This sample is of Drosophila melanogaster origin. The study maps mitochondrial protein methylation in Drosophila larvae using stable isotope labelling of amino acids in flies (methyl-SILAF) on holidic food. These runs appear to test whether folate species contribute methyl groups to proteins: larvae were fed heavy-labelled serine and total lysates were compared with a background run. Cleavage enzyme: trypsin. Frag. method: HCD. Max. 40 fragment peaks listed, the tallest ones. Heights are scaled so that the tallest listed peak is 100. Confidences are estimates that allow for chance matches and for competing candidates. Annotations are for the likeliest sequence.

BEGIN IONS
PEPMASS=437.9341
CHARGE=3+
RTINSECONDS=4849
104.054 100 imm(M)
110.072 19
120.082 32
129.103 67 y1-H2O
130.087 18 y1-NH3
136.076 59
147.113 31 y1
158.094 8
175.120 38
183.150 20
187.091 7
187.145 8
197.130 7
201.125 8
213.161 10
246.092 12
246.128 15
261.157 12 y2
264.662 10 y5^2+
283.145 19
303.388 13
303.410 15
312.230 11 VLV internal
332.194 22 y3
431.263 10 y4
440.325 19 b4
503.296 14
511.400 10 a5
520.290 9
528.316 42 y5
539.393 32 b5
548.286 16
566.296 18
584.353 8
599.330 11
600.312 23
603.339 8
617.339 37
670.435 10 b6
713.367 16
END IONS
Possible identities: {"KVLVVMNPVANK": "99%"}
PTMs: none
Monoisotopic mass: 1310.7744 Da
Precursor mass error: +4.6 ppm
Explained intensity: 47%
Bond coverage: 8 of 11
Neutral mass: 1310.780 Da